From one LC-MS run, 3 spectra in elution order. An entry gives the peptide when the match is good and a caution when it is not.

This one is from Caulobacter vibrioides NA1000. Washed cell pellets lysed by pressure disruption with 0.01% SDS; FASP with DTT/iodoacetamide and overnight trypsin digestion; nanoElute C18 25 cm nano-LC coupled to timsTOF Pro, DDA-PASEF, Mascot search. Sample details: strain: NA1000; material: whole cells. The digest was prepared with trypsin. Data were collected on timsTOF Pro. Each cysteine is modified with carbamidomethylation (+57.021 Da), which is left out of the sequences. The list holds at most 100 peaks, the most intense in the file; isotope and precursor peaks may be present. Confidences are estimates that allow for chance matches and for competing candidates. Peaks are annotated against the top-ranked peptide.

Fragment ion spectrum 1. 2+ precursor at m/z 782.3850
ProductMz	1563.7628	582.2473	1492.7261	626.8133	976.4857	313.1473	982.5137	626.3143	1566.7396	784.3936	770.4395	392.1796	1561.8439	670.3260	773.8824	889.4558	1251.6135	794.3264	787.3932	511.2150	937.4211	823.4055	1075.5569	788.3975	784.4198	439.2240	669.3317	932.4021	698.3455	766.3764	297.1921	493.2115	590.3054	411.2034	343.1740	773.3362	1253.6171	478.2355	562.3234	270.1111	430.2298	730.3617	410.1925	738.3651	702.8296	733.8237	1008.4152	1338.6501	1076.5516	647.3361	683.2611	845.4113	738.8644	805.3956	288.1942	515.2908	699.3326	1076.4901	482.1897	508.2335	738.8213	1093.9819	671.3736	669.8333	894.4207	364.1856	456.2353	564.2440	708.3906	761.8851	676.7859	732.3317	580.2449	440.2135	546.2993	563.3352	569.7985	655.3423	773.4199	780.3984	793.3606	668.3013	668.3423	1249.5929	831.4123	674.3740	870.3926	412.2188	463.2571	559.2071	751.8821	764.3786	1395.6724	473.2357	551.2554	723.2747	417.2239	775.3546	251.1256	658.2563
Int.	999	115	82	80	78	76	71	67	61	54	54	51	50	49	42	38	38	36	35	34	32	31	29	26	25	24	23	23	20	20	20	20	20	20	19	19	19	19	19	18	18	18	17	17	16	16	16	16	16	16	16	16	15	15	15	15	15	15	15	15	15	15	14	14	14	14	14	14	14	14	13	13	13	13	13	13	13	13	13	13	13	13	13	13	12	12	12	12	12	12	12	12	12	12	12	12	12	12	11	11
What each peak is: [(430.2298, "y(4)"), (671.3736, "y(6)"), (770.4395, "y(7)"), (982.5137, "y(9)"), (1251.6135, "y(12)"), (626.3143, "y(12)++"), (1338.6501, "y(13)"), (1395.6724, "y(14)"), (698.3455, "y(14)++"), (1492.7261, "y(15)"), (313.1473, "b(4)"), (582.2473, "b(7)"), (794.3264, "b(9)"), (1249.5929, "b(13)"), (297.1921, "y(3)-H2O"), (412.2188, "y(4)-H2O"), (738.3651, "y(15)-NH3++"), (564.2440, "b(7)-H2O"), (773.8824, "precursor-NH3++"), (1563.7628, "precursor"), (440.2135, "int. PDVQ"), (482.1897, "int. PGDPD"), (511.2150, "int. PGSPGD"), (626.8133, "y(12)++ 13C"), (738.8644, "y(15)-NH3++ 13C")]
Ranking:
1) APGSPGDPDVQIDPAK | 99%
Explained intensity: 56%; From protein: Probable membrane transporter protein (CCNA_02955, A0A0H3CBV7); Protein's organism: Caulobacter vibrioides; Precursor neutral mass: 1562.755 Da

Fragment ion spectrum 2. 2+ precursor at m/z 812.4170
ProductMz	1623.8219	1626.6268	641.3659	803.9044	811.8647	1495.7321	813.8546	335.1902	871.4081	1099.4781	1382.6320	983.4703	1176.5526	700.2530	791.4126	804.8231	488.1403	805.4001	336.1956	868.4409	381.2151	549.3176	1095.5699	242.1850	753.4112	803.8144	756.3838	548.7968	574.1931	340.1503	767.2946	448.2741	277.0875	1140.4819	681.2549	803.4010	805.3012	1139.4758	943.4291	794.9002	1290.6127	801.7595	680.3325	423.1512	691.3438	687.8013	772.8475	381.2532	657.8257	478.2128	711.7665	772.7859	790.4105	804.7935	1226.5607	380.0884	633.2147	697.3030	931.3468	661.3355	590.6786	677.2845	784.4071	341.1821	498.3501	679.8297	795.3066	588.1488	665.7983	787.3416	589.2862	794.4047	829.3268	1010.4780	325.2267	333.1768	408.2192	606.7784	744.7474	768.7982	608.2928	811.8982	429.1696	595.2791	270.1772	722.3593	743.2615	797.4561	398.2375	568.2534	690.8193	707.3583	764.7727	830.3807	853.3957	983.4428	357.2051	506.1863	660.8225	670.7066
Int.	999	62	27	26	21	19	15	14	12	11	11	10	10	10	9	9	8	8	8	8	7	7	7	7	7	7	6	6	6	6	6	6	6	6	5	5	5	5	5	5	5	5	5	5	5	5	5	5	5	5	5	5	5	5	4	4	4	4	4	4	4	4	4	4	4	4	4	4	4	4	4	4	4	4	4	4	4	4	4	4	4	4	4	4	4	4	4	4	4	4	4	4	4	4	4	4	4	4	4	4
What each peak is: [(335.1902, "y(3)"), (448.2741, "y(4)"), (549.3176, "y(5)"), (753.4112, "y(7)"), (868.4409, "y(8)"), (983.4703, "y(9)"), (1226.5607, "y(11)"), (1382.6320, "y(13)"), (1495.7321, "y(14)"), (242.1850, "b(2)"), (641.3659, "b(6)"), (756.3838, "b(7)"), (871.4081, "b(8)"), (1176.5526, "b(11)"), (381.2532, "b(4)-NH3"), (853.3957, "b(8)-H2O"), (679.8297, "b(13)-H2O++"), (680.3325, "b(13)-NH3++"), (803.4010, "precursor-H2O++"), (803.9044, "precursor-NH3++"), (1623.8219, "precursor")]
Ranking:
1) KLGVQDDDFGTISTK | 90%
Explained intensity: 72%; From protein: Phosphate transport system permease protein PstA (pstA, A0A0H3C480); Protein's organism: Caulobacter vibrioides; Precursor neutral mass: 1622.819 Da

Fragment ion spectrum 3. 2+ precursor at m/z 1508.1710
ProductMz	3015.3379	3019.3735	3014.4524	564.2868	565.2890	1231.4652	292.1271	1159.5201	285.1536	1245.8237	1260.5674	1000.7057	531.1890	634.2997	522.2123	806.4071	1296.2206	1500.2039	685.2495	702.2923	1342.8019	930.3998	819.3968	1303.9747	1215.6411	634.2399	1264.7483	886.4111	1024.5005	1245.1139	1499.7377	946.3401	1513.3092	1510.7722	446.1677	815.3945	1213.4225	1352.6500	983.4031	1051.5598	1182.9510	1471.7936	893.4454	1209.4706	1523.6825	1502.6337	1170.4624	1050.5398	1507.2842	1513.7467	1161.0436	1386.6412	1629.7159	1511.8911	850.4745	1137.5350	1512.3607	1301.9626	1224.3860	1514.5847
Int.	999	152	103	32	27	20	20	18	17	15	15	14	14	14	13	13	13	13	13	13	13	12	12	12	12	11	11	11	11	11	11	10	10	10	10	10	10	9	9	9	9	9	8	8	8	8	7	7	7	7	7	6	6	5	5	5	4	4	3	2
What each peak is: [(564.2868, "y(5)"), (806.4071, "y(7)"), (1050.5398, "y(9)"), (1629.7159, "y(14)"), (446.1677, "b(4)"), (702.2923, "b(7)"), (930.3998, "b(9)"), (1386.6412, "b(13)"), (685.2495, "b(7)-NH3"), (3015.3379, "precursor")]
Ranking:
1) NMEAGQAVEEVEVDYDGEPFEIGFNAR | 60%
Precursor neutral mass: 3014.327 Da